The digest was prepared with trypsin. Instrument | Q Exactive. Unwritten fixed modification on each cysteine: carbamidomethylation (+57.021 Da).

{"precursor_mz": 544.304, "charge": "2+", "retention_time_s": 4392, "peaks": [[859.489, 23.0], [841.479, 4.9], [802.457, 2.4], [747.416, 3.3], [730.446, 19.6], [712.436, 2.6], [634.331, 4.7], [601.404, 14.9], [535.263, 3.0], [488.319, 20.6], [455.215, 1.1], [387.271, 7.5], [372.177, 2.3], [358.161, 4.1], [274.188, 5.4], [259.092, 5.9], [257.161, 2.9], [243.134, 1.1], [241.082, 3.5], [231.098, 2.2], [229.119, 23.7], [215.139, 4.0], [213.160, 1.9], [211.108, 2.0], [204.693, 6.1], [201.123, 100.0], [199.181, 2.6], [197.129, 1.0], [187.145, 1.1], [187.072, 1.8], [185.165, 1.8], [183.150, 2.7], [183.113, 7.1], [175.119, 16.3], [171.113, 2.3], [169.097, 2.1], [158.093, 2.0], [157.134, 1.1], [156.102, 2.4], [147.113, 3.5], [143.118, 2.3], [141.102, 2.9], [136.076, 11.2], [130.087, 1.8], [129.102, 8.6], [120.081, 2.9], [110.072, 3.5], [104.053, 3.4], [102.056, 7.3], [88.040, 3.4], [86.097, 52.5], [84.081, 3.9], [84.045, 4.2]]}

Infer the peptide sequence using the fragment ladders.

The precursor, m/z 544.304 with charge state 2+, has neutral mass 1086.593 Da.

With water plus a proton (19.018) as the starting point, the y ladder from the C-terminus reads:
y1 175.119: +156.101 = R
y2 274.188: +99.069 = V
y3 387.271: +113.083 = L/I
y4 488.319: +101.048 = T
y5 601.404: +113.085 = L/I
y6 730.446: +129.042 = E
y7 859.489: +129.043 = E
Beyond the last y ion, up to the whole peptide (MH+): 228.11 = maybe D + L/I, or E + V, or M + P; order not shown

b ions, from the N-terminus, starting at a proton (1.007):
b2 229.119: +228.112 = maybe D + L/I, or E + V, or M + P; order not shown
b3 358.161: +129.042 = E

Sequence with mass gaps: [228.112]EELTLVR. Each L may be isoleucine.

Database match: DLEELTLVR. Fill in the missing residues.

228.112 Da is DL, whose residues add up to 228.111.
Calculated mass 1086.592 Da; observed 1086.593 Da.

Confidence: very strong
Fragment matches: 84.045 [immonium E-H2O], 86.097 [immonium L/I], 88.040 [a1], 102.056 [immonium E], 158.093 [y1-NH3], 175.119 [y1], 185.165 [int LV-CO], 187.145 [int LT-CO], 197.129 [int LT-H2O], 201.123 [a2], 211.108 [b2-H2O], 213.160 [int LV], 215.139 [int LT], 229.119 [b2], 231.098 [int EE-CO], 241.082 [int EE-H2O], 243.134 [int LE], 257.161 [y2-NH3], 259.092 [int EE], 274.188 [y2], 358.161 [b3], 372.177 [int LEE], 387.271 [y3], 488.319 [y4], 601.404 [y5], 712.436 [y6-H2O], 730.446 [y6], 841.479 [y7-H2O], 859.489 [y7]